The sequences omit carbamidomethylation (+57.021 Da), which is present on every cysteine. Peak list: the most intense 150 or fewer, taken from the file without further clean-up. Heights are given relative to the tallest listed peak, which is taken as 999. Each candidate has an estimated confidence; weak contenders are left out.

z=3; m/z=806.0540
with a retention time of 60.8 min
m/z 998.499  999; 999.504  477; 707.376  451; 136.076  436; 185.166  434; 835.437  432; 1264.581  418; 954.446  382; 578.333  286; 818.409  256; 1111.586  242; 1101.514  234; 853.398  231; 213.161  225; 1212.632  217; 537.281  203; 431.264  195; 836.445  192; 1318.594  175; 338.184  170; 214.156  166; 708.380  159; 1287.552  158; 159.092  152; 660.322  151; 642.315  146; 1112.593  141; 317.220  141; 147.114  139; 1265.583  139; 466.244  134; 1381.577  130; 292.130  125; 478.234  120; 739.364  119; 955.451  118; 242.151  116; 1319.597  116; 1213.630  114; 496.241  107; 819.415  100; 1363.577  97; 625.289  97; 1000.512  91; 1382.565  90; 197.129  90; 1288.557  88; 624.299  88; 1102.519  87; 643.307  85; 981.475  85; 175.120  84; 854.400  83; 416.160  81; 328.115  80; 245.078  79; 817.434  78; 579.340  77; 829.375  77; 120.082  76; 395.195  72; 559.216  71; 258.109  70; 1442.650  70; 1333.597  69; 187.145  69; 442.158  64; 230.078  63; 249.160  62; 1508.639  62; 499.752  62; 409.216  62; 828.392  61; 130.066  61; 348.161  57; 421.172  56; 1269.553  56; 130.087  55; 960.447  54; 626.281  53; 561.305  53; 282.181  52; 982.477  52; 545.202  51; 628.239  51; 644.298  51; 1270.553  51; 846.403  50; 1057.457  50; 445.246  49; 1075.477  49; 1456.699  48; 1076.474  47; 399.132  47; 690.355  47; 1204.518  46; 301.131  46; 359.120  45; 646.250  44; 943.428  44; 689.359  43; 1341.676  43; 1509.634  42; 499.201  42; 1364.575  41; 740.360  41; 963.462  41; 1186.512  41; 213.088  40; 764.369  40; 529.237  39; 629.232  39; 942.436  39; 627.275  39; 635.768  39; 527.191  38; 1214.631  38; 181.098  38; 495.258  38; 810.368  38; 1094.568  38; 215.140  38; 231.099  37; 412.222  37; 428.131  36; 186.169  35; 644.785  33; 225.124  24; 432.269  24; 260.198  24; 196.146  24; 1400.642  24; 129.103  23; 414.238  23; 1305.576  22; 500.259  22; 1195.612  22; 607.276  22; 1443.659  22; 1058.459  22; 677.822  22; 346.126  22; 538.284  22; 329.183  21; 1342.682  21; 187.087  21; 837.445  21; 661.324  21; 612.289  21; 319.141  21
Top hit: QLSTTEWNDETLYQEFNGLK, probability 99%
Modifications: none | Chemical formula: C107H158N26O38 | Monoisotopic mass: 2415.1230 Da | Error: +7.1 ppm | From protein: Chitotriosidase-1 (CHIT1, Q13231) | Residues: 65-84 | Order not shown by the fragments: Q1-L2, T4-E6
Annotation: y8 (998.499) | y8 iso1 (999.504) | y6 (707.376) | Imm-Y (136.076) | y7 (835.437) | y5 (578.333) | y7-NH3 (818.409) | y9 (1111.586) | y10 (1212.632) | y4 (431.264) | y7 iso1 (836.445) | a2 (214.156) | y6 iso1 (708.380) | b11-H2O (1287.552) | Imm-W (159.092) | b6 (660.322) | b6-H2O (642.315) | y9 iso1 (1112.593) | y3 (317.220) | y1 (147.114) | YQ internal (292.130) | b2 (242.151) | y10 iso1 (1213.630) | y7-NH3 iso1 (819.415) | y8 iso2 (1000.512) | TL-H2O internal (197.129) | b11-H2O iso1 (1288.557) | y8-NH3 (981.475) | WND internal (416.160) | DET-H2O internal (328.115) | DE internal (245.078) | y5 iso1 (579.340) | b7-NH3 (829.375) | Imm-F (120.082) | QE internal (258.109) | TL-CO internal (187.145) | ND internal (230.078) | y8^2 (499.752) | y7-H2O^2 (409.216) | b7-H2O (828.392) | YQE internal (421.172) | y1-NH3 (130.087) | b8 (960.447) | y5-NH3 (561.305) | y8-NH3 iso1 (982.477) | EWND internal (545.202) | b7 (846.403) | b9-H2O (1057.457) | b9 (1075.477) | y12 (1456.699) | b9 iso1 (1076.474) | y6-NH3 (690.355) | b10 (1204.518) | WN internal (301.131) | NDE internal (359.120) | y6-H2O (689.359) | y11 (1341.676) | b10-H2O (1186.512) | TE-H2O internal (213.088) | b8-H2O (942.436) | y10 iso2 (1214.631) | TL internal (215.140) | TE internal (231.099) | b4-H2O (412.222) | b2-NH3 (225.124) | y4 iso1 (432.269) | y2 (260.198) | b12-H2O (1400.642) | y1-H2O (129.103) | y4-NH3 (414.238) | b11 (1305.576) | y10-NH3 (1195.612) | b9-H2O iso1 (1058.459) | DET internal (346.126) | b3 (329.183) | y11 iso1 (1342.682) | y7 iso2 (837.445) | b6 iso1 (661.324) | FNG internal (319.141)

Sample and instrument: Organism(s): Homo sapiens. MS2 fragmentation method: HCD.